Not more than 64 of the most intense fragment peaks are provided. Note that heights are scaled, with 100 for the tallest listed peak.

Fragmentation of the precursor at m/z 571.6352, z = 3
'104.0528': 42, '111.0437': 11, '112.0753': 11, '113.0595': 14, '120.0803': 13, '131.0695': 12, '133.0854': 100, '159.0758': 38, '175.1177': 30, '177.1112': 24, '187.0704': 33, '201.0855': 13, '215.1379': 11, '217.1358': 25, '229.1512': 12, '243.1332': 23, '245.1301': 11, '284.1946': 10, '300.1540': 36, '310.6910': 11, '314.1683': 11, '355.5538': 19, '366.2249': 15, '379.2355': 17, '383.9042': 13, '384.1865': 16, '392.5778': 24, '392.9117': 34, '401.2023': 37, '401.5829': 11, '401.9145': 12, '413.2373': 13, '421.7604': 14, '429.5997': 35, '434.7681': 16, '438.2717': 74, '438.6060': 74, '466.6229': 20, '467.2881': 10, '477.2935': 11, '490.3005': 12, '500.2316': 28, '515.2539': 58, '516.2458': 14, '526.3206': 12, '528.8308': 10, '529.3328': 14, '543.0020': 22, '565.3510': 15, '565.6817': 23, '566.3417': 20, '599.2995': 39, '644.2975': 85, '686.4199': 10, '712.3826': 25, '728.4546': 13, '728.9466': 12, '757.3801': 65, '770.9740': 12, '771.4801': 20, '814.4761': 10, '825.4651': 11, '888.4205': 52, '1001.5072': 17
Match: DAIEAVLLMIENPER (prob. 99%)
Monoisotopic mass: 1711.8815 Da
Mass error: +1.3 ppm
Explained intensity: 39%
Cleavages seen: 10 of 14
Observed mass: 1711.884 Da
Order taken from the database: D1-A2, E4-A5, N12-E14
Peak labels: 104.0528 M immonium, 159.0758 a2, 175.1177 y1, 187.0704 b2, 284.1946 int. AVL, 300.1540 b3, 314.1683 int. AIE, 384.1865 y3-NH3, 413.2373 int. IEAV, 500.2316 b5, 515.2539 y4, 599.2995 b6, 644.2975 y5, 712.3826 b7, 757.3801 y6, 825.4651 b8, 888.4205 y7, 1001.5072 y8

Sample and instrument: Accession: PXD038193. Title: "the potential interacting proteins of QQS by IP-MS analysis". The material is from Arabidopsis thaliana. Sample details: material: anthers; time: flower stage 12-15; genotype: QQS overexpression (35S:QQS-Flag); extract: anti-FLAG immunoprecipitation. Digestion protease: trypsin. The instrument was LTQ, and the fragmentation method was HCD.